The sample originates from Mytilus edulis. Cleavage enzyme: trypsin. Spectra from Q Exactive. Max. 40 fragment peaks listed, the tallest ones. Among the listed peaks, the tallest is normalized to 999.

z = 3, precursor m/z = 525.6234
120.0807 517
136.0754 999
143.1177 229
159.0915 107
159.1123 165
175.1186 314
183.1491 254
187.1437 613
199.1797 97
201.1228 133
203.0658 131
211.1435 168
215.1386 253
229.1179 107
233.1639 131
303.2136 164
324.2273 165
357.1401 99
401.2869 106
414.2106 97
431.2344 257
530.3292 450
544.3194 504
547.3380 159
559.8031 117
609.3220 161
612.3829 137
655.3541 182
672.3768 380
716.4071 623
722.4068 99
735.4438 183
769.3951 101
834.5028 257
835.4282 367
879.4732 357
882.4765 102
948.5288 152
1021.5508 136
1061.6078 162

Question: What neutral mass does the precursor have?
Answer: 1573.848 Da, which is the difference m/z − 1.00728 multiplied by 3.

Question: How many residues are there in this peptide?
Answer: It has 13 residues.

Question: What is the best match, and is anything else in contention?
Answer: SDTPILLYQLQQR (99%)

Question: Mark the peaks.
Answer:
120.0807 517 none
136.0754 999 immonium Y
143.1177 229 none
159.0915 107 none
159.1123 165 none
175.1186 314 y1
183.1491 254 none
187.1437 613 none
199.1797 97 none
201.1228 133 none
203.0658 131 b2
211.1435 168 none
215.1386 253 none
229.1179 107 none
233.1639 131 none
303.2136 164 none
324.2273 165 int PIL
357.1401 99 none
401.2869 106 none
414.2106 97 y3-NH3
431.2344 257 y3
530.3292 450 none
544.3194 504 y4
547.3380 159 none
559.8031 117 none
609.3220 161 b6-H2O
612.3829 137 none
655.3541 182 y5-NH3
672.3768 380 y5
716.4071 623 none
722.4068 99 b7-H2O
735.4438 183 none
769.3951 101 none
834.5028 257 none
835.4282 367 none
879.4732 357 none
882.4765 102 none
948.5288 152 y7
1021.5508 136 none
1061.6078 162 y8

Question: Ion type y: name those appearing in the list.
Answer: y1, y3, y4, y5, y7 and y8.